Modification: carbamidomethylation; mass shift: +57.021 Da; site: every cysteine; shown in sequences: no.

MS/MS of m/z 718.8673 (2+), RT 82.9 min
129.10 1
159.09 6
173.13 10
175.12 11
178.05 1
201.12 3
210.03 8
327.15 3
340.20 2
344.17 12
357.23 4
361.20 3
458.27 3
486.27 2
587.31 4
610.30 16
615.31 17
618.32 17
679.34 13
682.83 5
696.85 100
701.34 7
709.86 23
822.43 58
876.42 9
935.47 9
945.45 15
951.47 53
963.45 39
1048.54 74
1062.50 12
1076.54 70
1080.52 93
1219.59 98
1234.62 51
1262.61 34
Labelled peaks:
175.12,y1
361.20,y2
822.43,y7
951.47,y8
1080.52,y9
201.12,b2
357.23,b3
486.27,b4
615.31,b5
876.42,b8
963.45,b9
1076.54,b10
1262.61,b11
344.17,y2-NH3
1062.50,y9-H2O
1219.59,y10-NH3
610.30,y10-NH3(2+)
340.20,b3-NH3
945.45,b9-H2O
173.13,a2
458.27,a4
587.31,a5
1048.54,a10
1234.62,a11
709.86,precursor-H2O(2+)
159.09,W immonium
Putative peptide: TVREEGFGSLWR [0.99]
PTMs: none; Precursor mass error: -0.5 ppm; Explained intensity: 82%; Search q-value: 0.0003; Source protein: ADP,ATP carrier protein (ABT, P27080); Position in protein: 62-73; Neutral mass: 1435.720 Da; Order not shown by the fragments: T1-V2, G6-G8

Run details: Sample species: Chlamydomonas reinhardtii. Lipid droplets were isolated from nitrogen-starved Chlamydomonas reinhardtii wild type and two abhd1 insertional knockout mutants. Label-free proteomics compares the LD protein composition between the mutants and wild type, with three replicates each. Conditions of this sample: material: isolated lipid droplets; treatment: nitrogen starvation; genotype: abhd1-2 knockout. Protein digestion was performed with trypsin. Acquisition was done on Q Exactive HF.